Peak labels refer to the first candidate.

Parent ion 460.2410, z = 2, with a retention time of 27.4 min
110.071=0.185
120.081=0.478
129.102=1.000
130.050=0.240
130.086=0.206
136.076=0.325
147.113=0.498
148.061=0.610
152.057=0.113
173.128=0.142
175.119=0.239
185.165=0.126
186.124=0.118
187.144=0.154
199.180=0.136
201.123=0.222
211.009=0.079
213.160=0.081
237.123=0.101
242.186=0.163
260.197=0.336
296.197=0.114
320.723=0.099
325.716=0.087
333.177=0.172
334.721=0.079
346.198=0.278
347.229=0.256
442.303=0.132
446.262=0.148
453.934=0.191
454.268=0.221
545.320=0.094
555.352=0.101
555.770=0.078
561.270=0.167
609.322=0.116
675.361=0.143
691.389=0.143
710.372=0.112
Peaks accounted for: no assignments
Peptide call: not identified
Measured neutral mass: 918.467 Da

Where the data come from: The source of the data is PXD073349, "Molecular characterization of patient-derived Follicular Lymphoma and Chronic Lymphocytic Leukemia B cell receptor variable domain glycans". The sample derives from Homo sapiens. Recorded for this sample: material: B cell receptor immunoglobulin (gel band); isotype: IgM. Enzyme used for proteolysis: trypsin. Measured on Orbitrap Exploris 480.